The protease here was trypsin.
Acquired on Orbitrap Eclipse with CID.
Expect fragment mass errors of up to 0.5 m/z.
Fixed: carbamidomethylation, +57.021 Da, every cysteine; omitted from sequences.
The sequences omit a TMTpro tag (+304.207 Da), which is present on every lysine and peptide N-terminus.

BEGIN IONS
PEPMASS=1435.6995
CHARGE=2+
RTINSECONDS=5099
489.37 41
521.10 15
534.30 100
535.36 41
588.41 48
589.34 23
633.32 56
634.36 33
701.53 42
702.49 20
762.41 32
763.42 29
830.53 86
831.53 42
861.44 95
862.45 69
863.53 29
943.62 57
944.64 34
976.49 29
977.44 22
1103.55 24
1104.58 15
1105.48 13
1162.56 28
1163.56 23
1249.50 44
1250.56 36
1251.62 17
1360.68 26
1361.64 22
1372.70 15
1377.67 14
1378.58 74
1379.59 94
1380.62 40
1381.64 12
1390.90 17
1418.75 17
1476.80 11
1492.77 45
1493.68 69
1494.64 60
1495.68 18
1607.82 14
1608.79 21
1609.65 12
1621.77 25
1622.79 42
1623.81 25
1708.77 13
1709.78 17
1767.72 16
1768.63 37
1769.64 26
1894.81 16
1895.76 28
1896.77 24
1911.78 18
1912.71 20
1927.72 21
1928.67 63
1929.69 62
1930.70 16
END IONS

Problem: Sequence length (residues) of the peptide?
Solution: Residue count: 22.

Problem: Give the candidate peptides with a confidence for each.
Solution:
* ALVLELCCNDESGEDVEVPYVR (firm)

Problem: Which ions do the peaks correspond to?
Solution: 534.30: y4+, 861.44: y7+, 830.53: b5+, 1378.58: y12+, 1493.68: y13+, 1494.64: y13+ isotope, 943.62: b6+, 633.32: y5+, 588.41: b3+, 1492.77: b10+, 1249.50: y11+, 831.53: b5+ isotope, 701.53: b4+, 489.37: b2+, 535.36: y4+ isotope, 1250.56: y11+ isotope, 944.64: b6+ isotope, 762.41: y6+, 976.49: y8+, 1162.56: y10+, 1360.68: b9-NH3+ or y12-H2O+, 1621.77: b11+, 1103.55: b7+, 589.34: b3+ isotope, 1163.56: y10+ isotope, 977.44: y8+ isotope, 1927.72: y16+, 702.49: b4+ isotope, 1709.78: b12+ isotope, 1767.72: y15+, 1894.81: b14+, 1104.58: b7+ isotope, 1607.82: y14+, 1377.67: b9+, 1708.77: b12+

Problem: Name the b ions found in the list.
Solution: b2, b3, b4, b5, b6, b7, b9, b10, b11, b12 and b14.

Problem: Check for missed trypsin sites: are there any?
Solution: None.

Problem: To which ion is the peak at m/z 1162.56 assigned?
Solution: m/z: 1162.56 | Ion: y10+ | Description: the last 10 residues (GEDVEVPYVR), charge 1+